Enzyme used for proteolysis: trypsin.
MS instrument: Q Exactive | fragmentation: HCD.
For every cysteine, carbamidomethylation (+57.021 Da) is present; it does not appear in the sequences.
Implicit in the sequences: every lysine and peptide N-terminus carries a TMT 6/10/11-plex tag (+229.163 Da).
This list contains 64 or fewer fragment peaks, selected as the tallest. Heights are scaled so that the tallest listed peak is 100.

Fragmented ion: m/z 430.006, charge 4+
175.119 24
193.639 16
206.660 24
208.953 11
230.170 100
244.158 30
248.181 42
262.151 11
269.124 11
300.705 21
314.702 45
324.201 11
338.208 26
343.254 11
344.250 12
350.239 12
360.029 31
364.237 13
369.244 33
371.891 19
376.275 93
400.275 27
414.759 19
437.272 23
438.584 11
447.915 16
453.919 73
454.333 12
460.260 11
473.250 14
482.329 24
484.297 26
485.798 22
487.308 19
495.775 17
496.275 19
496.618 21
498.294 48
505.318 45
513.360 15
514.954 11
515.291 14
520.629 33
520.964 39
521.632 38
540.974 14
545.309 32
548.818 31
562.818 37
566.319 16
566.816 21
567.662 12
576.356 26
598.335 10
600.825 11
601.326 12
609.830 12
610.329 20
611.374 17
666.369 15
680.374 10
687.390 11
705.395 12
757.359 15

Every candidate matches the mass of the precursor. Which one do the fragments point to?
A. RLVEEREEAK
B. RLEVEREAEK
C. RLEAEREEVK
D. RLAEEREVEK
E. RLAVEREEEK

Pick B, RLEVEREAEK.

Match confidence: 99%
Peak assignments:
193.639  b1++
230.170  cleaved tag
244.158  y2-H2O++
314.702  b3++
338.208  b6+++
364.237  b4++
376.275  y1
447.915  b9+++
482.329  b2-NH3
487.308  y2-H2O
495.775  y6++
496.275  y6++ isotope
498.294  b6-NH3++
505.318  y2
545.309  y7++
562.818  b7-NH3++
576.356  y3
598.335  b8-NH3++
600.825  y8-H2O++
601.326  y8-H2O++ isotope
609.830  y8++
611.374  b3-NH3
666.369  y9++
687.390  y4-H2O
705.395  y4